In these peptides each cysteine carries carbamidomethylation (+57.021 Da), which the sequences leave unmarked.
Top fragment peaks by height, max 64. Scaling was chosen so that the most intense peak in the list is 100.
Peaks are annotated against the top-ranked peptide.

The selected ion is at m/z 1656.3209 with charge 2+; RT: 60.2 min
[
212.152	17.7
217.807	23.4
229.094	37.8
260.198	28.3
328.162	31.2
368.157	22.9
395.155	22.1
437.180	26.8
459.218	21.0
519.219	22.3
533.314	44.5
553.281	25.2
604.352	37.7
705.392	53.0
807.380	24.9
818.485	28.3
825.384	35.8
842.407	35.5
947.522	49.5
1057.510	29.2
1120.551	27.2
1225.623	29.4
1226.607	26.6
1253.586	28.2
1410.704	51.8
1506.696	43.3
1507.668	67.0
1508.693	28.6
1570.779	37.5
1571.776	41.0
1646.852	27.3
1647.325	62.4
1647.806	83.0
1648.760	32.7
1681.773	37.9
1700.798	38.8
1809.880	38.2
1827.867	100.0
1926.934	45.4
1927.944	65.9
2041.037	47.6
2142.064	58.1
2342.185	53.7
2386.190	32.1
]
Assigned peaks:
y2 +IK	260.198
y4 +CI	533.314
y5 +A	604.352
y6 +T	705.392
y7 +L	818.485
y8 +E	947.522
y10 +YD	1225.623
y13 +CGK	1570.779
y15 +EQ	1827.867
y16 +V	1926.934
b2 +NN	229.094
b3 +V	328.162
b9	842.407
b11 +QS	1057.510
y14-17	1681.773
y15-18	1809.880
y21-17^2	1226.607
b4-17	368.157
b6-18	553.281
b9-17	825.384
precursor-17^2	1647.325
y13 isotope	1571.776
y16 isotope	1927.944
Sequence: NNVGSVEAAQSLTLVEQCGKYDELTACIIK as its M+1 isotope [0.60] / NNVGSVEAAQSLTLVEQ[Deamidated]CGKYDELTACIIK [0.10] / none of these [0.30]
The extra dalton could be deamidation or an isotope peak.

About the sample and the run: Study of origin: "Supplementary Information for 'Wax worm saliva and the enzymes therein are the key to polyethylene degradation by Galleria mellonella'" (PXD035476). Organism of origin: Galleria mellonella. Sample details: material: saliva; time: larva; medium: beeswax. The digesting enzyme was trypsin. Data were collected on Q Exactive HF.